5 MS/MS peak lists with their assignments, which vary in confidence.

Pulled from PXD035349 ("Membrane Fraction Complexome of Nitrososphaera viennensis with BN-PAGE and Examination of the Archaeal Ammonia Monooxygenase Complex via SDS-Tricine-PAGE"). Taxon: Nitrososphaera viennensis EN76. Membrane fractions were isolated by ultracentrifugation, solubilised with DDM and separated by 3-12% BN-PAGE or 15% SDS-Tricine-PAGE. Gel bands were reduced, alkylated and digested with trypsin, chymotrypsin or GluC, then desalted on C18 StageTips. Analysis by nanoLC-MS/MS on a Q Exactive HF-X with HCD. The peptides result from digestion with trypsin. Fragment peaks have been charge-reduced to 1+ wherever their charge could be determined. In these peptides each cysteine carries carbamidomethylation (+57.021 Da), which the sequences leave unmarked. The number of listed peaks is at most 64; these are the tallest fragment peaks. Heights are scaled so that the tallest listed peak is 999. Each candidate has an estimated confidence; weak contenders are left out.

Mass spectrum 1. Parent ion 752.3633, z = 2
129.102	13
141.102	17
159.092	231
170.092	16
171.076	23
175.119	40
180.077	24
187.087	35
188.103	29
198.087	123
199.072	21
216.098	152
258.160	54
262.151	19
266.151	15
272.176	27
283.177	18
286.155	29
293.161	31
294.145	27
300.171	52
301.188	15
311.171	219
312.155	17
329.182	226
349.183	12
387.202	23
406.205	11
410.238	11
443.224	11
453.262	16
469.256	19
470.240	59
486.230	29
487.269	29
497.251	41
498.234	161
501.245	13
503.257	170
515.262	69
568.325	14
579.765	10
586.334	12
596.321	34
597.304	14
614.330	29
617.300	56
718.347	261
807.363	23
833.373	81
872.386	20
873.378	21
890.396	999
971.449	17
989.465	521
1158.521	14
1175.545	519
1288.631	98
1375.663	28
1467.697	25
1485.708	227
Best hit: QSIWVGDTNPGSSR [0.99]
Mods: none
Backbone bonds with an ion: 13 of 13
Peak labels:
  159.09 immonium W
  175.12 y1
  188.10 a2
  198.09 b2-18
  199.07 b2-17
  216.10 b2
  258.16 int(WV-28)
  262.15 y2
  272.18 int(IW-28)
  286.16 int(WV)
  300.17 int(IW)
  301.19 a3
  311.17 b3-18
  312.16 b3-17
  329.18 b3
  349.18 y3
  387.20 int(SIW)
  406.21 y4
  486.23 y5-17
  487.27 a4
  497.25 b4-18
  498.23 b4-17
  503.26 y5
  515.26 b4
  579.77 y11-17^2
  586.33 a5
  596.32 b5-18
  597.30 b5-17
  614.33 b5
  617.30 y6
  718.35 y7
  833.37 y8
  872.39 y9-18
  873.38 y9-17
  890.40 y9
  971.45 y10-18
  989.47 y10
  1158.52 y11-17
  1175.55 y11
  1288.63 y12
  1375.66 y13

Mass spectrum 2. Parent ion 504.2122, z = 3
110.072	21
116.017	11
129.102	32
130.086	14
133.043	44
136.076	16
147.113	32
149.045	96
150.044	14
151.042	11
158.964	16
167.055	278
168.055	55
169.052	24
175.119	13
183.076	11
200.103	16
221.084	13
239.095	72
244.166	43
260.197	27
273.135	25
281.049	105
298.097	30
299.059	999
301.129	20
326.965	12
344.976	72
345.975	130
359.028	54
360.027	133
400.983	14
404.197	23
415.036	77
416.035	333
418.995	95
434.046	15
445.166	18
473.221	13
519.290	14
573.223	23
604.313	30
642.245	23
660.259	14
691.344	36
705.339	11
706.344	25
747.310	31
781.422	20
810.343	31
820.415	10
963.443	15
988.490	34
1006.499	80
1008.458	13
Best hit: CHFAGSCSTVCPK [0.90]
Mods: only the fixed ones
Backbone bonds with an ion: 9 of 12
Peak labels:
  110.07 immonium H
  129.10 y1-18
  130.09 y1-17
  133.04 a1
  147.11 y1
  244.17 y2
  298.10 b2
  404.20 y3
  445.17 b3
  573.22 b5
  604.31 y5
  642.25 b6-18
  660.26 b6
  691.34 y6

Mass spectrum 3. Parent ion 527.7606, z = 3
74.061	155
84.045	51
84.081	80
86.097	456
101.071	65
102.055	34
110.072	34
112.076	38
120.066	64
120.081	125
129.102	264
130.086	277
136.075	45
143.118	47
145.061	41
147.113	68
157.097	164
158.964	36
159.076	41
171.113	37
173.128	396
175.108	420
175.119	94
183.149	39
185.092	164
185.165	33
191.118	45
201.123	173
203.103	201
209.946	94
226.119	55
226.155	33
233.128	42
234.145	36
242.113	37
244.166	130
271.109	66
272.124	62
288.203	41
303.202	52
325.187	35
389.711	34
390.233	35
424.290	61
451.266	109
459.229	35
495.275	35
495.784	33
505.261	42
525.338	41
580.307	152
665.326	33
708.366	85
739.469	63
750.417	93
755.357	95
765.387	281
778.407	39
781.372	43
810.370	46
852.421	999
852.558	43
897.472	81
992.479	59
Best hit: unidentified

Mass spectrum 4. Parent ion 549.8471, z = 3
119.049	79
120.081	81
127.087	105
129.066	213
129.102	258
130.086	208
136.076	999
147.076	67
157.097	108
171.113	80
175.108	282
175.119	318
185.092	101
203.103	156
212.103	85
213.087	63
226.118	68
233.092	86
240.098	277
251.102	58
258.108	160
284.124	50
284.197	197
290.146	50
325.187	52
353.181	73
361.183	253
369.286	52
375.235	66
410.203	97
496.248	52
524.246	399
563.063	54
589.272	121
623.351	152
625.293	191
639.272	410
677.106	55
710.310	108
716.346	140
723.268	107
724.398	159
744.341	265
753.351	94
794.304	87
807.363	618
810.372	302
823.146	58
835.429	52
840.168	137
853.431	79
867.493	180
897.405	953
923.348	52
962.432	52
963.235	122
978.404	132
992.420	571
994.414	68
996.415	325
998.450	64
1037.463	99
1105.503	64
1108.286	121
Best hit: unassigned

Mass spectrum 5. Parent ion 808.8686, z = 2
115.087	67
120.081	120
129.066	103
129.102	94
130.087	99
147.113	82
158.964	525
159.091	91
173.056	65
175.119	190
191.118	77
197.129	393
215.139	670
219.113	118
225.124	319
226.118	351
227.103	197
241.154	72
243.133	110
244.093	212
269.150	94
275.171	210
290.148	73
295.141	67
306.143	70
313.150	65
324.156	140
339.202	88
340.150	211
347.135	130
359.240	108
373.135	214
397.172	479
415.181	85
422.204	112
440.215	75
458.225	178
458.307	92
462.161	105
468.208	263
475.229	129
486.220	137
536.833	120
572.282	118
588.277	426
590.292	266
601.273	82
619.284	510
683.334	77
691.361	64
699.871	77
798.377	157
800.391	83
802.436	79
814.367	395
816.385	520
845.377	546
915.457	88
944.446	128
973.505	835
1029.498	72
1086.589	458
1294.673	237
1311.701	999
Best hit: no confident match